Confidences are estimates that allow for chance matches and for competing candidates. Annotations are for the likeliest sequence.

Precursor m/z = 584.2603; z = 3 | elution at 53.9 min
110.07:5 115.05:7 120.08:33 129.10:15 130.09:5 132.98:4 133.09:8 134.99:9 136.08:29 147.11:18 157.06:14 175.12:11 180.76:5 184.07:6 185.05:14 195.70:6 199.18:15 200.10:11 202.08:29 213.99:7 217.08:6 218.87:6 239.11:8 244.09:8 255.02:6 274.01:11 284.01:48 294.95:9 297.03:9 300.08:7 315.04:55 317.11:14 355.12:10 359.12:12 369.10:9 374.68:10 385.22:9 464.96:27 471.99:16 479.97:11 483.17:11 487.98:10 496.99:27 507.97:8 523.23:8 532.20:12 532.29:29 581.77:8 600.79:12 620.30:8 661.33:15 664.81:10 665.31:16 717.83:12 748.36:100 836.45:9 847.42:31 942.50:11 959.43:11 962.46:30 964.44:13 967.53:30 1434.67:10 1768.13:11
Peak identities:
ion	m/z
y1+ +K	147.11
y3+ +TH	385.22
y4+ +F	532.29
y5+ +E	661.33
y6+ +S	748.36
y6++	374.68
y7+ +V	847.42
y8+ +D	962.46
b2+ +SN	202.08
b3+ +D	317.11
b5+ +SQ	532.20
y1-H2O+	129.10
y1-NH3+	130.09
y10-H2O++	600.79
y11-H2O++	664.81
y11-NH3++	665.31
b2-H2O+	184.07
b2-NH3+	185.05
b3-NH3+	300.08
int SE	217.08
int TH	239.11
int QD	244.09
H immonium	110.07
F immonium	120.08
Rank 1: SNDSQQQDVSEFTHK as its M+1 isotope
P(correct): 0.90
Lower-ranked matches: nothing close
PTMs: none | Formula: C71H108N22O30 | Taxon: Homo sapiens | Precursor neutral mass: 1749.759 Da (M+1 peak) | Order not shown by the fragments: S1-N2, S4-Q5, T13-H14

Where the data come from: Organism: Homo sapiens. Digestion enzyme: trypsin. The fragmentation method was HCD.